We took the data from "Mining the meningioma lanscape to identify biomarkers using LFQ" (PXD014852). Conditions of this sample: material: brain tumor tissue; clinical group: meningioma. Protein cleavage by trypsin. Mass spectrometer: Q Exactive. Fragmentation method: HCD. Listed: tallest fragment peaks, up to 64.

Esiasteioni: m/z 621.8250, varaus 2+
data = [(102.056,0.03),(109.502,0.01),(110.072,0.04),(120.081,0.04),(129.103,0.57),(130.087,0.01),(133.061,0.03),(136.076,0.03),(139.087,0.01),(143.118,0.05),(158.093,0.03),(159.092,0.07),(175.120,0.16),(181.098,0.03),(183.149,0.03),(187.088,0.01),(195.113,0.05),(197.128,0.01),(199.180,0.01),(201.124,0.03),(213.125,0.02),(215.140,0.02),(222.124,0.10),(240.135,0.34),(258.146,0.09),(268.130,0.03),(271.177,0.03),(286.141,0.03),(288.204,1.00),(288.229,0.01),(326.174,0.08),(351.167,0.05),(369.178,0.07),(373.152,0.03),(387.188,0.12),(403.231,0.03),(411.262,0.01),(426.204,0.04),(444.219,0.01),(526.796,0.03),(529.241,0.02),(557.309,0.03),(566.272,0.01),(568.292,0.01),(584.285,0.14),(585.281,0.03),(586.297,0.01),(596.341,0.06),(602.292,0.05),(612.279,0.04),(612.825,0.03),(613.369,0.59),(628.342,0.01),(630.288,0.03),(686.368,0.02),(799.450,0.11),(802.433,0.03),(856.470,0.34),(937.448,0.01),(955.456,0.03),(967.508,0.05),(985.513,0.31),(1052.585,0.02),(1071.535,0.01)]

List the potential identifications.
1. EKEGWPLDIR: confident

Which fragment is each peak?
102.056 a1, 158.093 y1-NH3, 159.092 W immonium, 175.120 y1, 240.135 b2-H2O, 258.146 b2, 271.177 y2-NH3, 288.204 y2, 326.174 internal PLD, 369.178 b3-H2O, 373.152 internal EGW, 387.188 b3, 403.231 y3, 426.204 b4-H2O, 557.309 y9(2+), 596.341 y5-NH3, 602.292 a5, 612.279 b5-H2O, 612.825 prec-H2O(2+), 613.369 y5, 630.288 b5, 799.450 y6, 856.470 y7, 937.448 b8-H2O, 955.456 b8, 967.508 y8-H2O, 985.513 y8